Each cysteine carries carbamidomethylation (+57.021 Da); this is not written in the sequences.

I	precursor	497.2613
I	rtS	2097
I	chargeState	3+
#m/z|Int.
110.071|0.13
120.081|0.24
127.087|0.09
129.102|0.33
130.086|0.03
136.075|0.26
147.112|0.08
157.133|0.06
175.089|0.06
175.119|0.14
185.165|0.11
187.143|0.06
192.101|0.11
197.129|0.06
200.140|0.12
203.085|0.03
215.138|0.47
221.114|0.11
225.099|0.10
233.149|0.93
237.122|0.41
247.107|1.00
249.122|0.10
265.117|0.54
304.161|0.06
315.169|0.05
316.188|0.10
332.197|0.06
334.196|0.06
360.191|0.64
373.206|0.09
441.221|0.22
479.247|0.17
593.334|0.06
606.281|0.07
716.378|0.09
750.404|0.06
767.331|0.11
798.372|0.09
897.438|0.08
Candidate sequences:
#1 GVSHVIVDEIHER (confidence 0.90)
Mods: none | Calculated mass: 1488.7685 Da | Error: -4.3 ppm | Matched intensity: 16% | Cleavages seen: 5 of 12 | Stretches of unproven order: G1-I6, D8-I10
Marked peaks: 129.102 (a(2)); 441.221 (y(3)); 175.119 (y(1)); 110.071 (imm H); 221.114 (y(3)²⁺); 798.372 (y(6)); 897.438 (y(7)); 304.161 (y(2)); 593.334 (b(6))

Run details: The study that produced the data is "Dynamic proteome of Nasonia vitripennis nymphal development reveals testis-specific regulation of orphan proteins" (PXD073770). The sample material stems from Nasonia vitripennis. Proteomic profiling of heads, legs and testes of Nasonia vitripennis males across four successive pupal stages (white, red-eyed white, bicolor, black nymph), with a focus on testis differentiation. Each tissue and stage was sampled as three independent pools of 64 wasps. Proteins were proteolysed with trypsin. MS instrument: Q Exactive HF.